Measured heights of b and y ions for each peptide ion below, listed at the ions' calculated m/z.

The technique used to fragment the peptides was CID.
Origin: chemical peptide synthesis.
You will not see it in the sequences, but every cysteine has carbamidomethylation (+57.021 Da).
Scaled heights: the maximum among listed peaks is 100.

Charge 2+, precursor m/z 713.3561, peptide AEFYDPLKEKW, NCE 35
201.087|2% b2
205.097|2% y1
333.192|7% y2
348.155|20% b3
352.211|1% y5^2+
400.737|4% y6^2+
458.250|2% y7^2+
462.235|6% y3
482.742|1% b8^2+
511.219|12% b4
539.782|6% y8^2+
547.264|1% b9^2+
590.330|11% y4
611.311|13% b10^2+
613.316|55% y9^2+
626.246|32% b5
677.838|6% y10^2+
703.414|4% y5
723.298|1% b6
800.466|100% y6
836.383|12% b7
915.493|25% y7
964.477|8% b8
1078.557|16% y8
1093.520|26% b9
1221.615|20% b10
1225.625|8% y9
1354.668|1% y10

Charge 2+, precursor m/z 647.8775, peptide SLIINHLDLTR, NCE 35
201.123|12% b2
276.167|5% y2
309.184|1% y5^2+
314.207|29% b3
377.714|9% y6^2+
389.251|32% y3
396.242|6% b7^2+
427.292|8% b4
434.735|16% y7^2+
453.756|1% b8^2+
491.277|37% y8^2+
504.278|28% y4
510.298|3% b9^2+
541.334|3% b5
547.819|61% y9^2+
560.822|1% b10^2+
604.362|5% y10^2+
617.362|36% y5
678.393|16% b6
754.421|54% y6
791.477|18% b7
868.464|100% y7
906.504|31% b8
981.548|60% y8
1019.588|7% b9
1094.632|10% y9
1120.636|4% b10
1207.716|1% y10

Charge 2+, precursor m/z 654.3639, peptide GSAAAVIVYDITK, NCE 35
216.098|1% b3
248.160|6% y2
287.135|5% b4
358.172|13% b5
361.245|6% y3
426.247|1% y7^2+
457.241|41% b6
476.271|61% y4
511.300|1% y9^2+
546.819|1% y10^2+
570.325|44% b7
582.337|3% y11^2+
625.853|4% y12^2+
639.335|62% y5
669.393|27% b8
738.403|64% y6
832.456|42% b9
851.487|100% y7
947.483|8% b10
950.556|41% y8
1021.593|17% y9
1060.567|18% b11
1092.630|4% y10
1161.615|17% b12
1163.667|1% y11

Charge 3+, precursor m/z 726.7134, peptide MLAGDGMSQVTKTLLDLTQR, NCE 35
245.132|15% b2
259.158|1% y4^2+
303.178|6% y2
316.169|11% b3
373.190|3% b4
373.214|3% y6^2+
404.225|16% y3
480.280|3% y8^2+
488.217|9% b5
517.309|23% y4
544.327|7% y9^2+
545.239|2% b6
594.851|5% y10^2+
610.294|4% b12^2+
632.336|53% y5
644.385|6% y11^2+
660.818|29% b13^2+
676.279|5% b7
708.414|59% y12^2+
717.360|10% b14^2+
745.420|100% y6
751.930|11% y13^2+
763.311|1% b8
773.902|22% b15^2+
817.451|9% y14^2+
831.415|22% b16^2+
845.961|48% y15^2+
858.504|10% y7
887.958|16% b17^2+
891.370|4% b9
903.475|20% y16^2+
931.986|87% y17^2+
938.481|11% b18^2+
959.552|23% y8
990.438|5% b10
1002.511|6% b19^2+
1024.046|31% y19^2+
1087.647|1% y9
1091.486|4% b11
1188.695|1% y10
1219.581|2% b12
1287.763|2% y11
1320.629|2% b13
1415.822|1% y12
1433.713|1% b14
1502.854|1% y13
1546.797|1% b15
1633.894|1% y14
1805.943|1% y16

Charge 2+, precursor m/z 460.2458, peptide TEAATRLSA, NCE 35
177.087|7% y2
231.098|52% b2
274.164|1% y5^2+
290.171|3% y3
302.135|16% b3
309.682|1% y6^2+
315.664|1% b6^2+
345.201|2% y7^2+
372.206|3% b7^2+
373.172|10% b4
409.722|1% y8^2+
415.722|38% b8^2+
446.272|7% y4
474.219|1% b5
547.320|21% y5
618.357|25% y6
630.321|7% b6
689.394|100% y7
743.405|14% b7
818.437|1% y8
830.437|1% b8

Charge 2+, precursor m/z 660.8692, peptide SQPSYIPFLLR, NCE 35
216.098|6% b2
288.203|1% y2
313.151|1% b3
323.208|1% y5^2+
379.750|1% y6^2+
400.183|1% b4
401.287|1% y3
461.281|2% y7^2+
504.797|1% y8^2+
548.355|1% y4
553.324|100% y9^2+
563.246|1% b5
617.353|1% y10^2+
645.408|11% y5
676.330|3% b6
758.492|4% y6
773.383|1% b7
920.451|1% b8
921.556|2% y7
1008.588|1% y8
1033.535|1% b9
1105.641|29% y9
1146.619|1% b10

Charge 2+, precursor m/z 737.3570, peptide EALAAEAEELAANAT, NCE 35
201.087|1% b2
305.146|12% y3
314.171|11% b3
376.183|16% y4
385.208|11% b4
447.220|21% y5
456.245|20% b5
560.304|19% y6
585.288|71% b6
656.325|32% b7
689.346|22% y7
785.368|32% b8
818.389|17% y8
889.426|34% y9
914.410|37% b9
1018.469|20% y10
1027.494|91% b10
1089.506|12% y11
1098.531|100% b11
1160.543|10% y12
1169.568|70% b12
1273.627|1% y13
1283.611|26% b13
1344.664|1% y14
1354.649|4% b14

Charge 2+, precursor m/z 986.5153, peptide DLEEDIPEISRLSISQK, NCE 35
275.171|1% y2
358.161|3% b3
362.203|4% y3
475.287|1% y4
487.203|3% b4
516.314|1% y9^2+
562.320|3% y5
580.835|1% y10^2+
602.230|13% b5
629.362|13% y11^2+
649.317|1% b11^2+
675.404|2% y6
685.904|36% y12^2+
705.859|1% b12^2+
715.314|8% b6
743.417|7% y13^2+
749.375|1% b13^2+
805.917|1% b14^2+
807.938|11% y14^2+
812.367|1% b7
831.505|4% y7
849.433|1% b15^2+
872.460|6% y15^2+
913.463|1% b16^2+
918.537|14% y8
929.002|31% y16^2+
941.410|2% b8
1031.621|9% y9
1054.494|1% b9
1141.526|1% b10
1160.663|3% y10
1257.716|100% y11
1297.627|3% b11
1370.800|9% y12
1410.711|5% b12
1485.827|3% y13
1497.743|4% b13
1610.827|14% b14
1614.870|2% y14
1697.859|4% b15
1743.912|1% y15
1825.918|3% b16

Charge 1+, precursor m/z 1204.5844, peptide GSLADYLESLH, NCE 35
356.193|8% y3
444.209|3% b5
485.235|21% y4
598.320|22% y5
607.272|10% b6
720.356|23% b7
761.383|100% y6
849.399|37% b8
876.410|22% y7
936.431|50% b9
947.447|21% y8
1049.515|70% b10
1060.531|14% y9
1147.563|4% y10

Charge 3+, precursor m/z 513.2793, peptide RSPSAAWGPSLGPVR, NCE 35
171.100|1% b3^2+
175.119|2% y1
186.124|10% y3^2+
244.140|1% b2
250.135|1% b5^2+
274.187|1% y2
285.653|2% b6^2+
314.692|1% y6^2+
341.193|1% b3
363.219|60% y7^2+
371.240|26% y3
378.693|14% b7^2+
391.730|22% y8^2+
407.204|60% b8^2+
428.225|94% b4
428.262|94% y4
455.730|6% b9^2+
484.769|11% y9^2+
499.246|15% b10^2+
499.262|15% b5
520.288|1% y10^2+
541.346|11% y5
555.788|100% b11^2+
555.806|100% y11^2+
570.299|22% b6
584.299|61% b12^2+
599.322|1% y12^2+
628.378|3% y6
632.825|2% b13^2+
647.849|2% y13^2+
682.359|8% b14^2+
691.365|1% y14^2+
725.430|46% y7
756.379|19% b7
782.452|15% y8
813.400|24% b8
910.453|1% b9
968.531|2% y9
997.485|1% b10
1039.568|1% y10
1264.643|1% b13

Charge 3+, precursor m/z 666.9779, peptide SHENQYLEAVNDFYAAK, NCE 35
218.150|5% y2
225.098|2% b2
234.596|2% b4^2+
289.187|10% y3
300.163|1% y5^2+
354.141|4% b3
357.676|7% y6^2+
380.156|2% b6^2+
436.698|21% b7^2+
452.250|12% y4
464.232|12% y8^2+
468.184|6% b4
499.751|14% y9^2+
501.220|21% b8^2+
536.738|87% b9^2+
596.242|7% b5
599.319|18% y5
620.814|13% y11^2+
643.294|22% b11^2+
700.807|8% b12^2+
702.346|7% y12^2+
714.346|27% y6
759.306|22% b6
766.375|4% y13^2+
774.342|10% b13^2+
823.396|1% y14^2+
828.389|100% y7
855.873|29% b14^2+
872.390|16% b7
891.392|28% b15^2+
927.457|83% y8
956.447|2% y16^2+
998.494|22% y9
1001.432|12% b8
1072.469|22% b9
1127.537|11% y10
1171.538|2% b10
1240.621|1% y11